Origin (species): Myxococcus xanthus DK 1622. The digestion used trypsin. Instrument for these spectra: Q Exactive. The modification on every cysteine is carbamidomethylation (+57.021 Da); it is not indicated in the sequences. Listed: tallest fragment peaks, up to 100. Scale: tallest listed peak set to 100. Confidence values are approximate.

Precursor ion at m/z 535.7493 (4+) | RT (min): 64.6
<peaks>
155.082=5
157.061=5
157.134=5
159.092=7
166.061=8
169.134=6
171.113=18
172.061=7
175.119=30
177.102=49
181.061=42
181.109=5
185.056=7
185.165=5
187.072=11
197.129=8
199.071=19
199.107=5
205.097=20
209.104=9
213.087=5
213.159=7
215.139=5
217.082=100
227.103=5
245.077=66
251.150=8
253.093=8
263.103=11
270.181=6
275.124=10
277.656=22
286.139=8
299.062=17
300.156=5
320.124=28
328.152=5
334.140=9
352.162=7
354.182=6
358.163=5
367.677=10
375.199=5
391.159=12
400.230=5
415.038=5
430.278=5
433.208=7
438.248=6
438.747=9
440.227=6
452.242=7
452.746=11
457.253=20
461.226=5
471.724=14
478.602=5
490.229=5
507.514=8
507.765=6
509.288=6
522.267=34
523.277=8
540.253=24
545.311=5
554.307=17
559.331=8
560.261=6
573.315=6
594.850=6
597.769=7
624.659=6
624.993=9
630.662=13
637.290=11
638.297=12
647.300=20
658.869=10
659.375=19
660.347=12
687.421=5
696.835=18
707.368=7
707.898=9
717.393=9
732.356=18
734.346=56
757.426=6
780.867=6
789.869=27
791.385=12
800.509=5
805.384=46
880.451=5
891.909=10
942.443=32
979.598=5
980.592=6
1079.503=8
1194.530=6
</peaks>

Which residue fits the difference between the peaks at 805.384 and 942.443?
Difference 137.059, in line with histidine (H) (residue mass 137.059).

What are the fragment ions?
175.119 (y1), 375.199 (y3), 522.267 (y4), 637.290 (y5), 734.346 (y6), 367.677 (y6(2+)), 805.384 (y7), 942.443 (y8), 471.724 (y8(2+)), 1079.503 (y9), 540.253 (y9(2+)), 1194.530 (y10), 597.769 (y10(2+)), 647.300 (y11(2+)), 696.835 (y12(2+)), 732.356 (y13(2+)), 789.869 (y14(2+)), 891.909 (y16(2+)), 245.077 (b2), 358.163 (b3), 638.297 (y11-18(2+)), 780.867 (y14-18(2+)), 217.082 (a2), 171.113 (internal LG), 177.102 (internal GF-28), 181.109 (internal HA-28), 187.072 (internal DA), 205.097 (internal GF), 209.104 (internal HA), 213.087 (internal PD), 253.093 (internal DH), 263.103 (internal FD), 270.181 (internal AVV), 275.124 (internal HH), 286.139 (internal DAV), 300.156 (internal ELG), 320.124 (internal GFD), 334.140 (internal FDA), 352.162 (internal VDH), 391.159 (internal GFDA), 433.208 (internal LGFD)

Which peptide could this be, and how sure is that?
DELGFDAVVDHHAPDFAER
Confidence: firm, 99%

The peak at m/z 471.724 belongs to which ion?
The peak at m/z 471.724 belongs to y8(2+), i.e. the last 8 residues (HAPDFAER), charge 2+.

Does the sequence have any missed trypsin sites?
No missed sites.

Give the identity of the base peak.
That peak, m/z 217.082, is a2: the first 2 residues (DE), charge 1+, minus CO.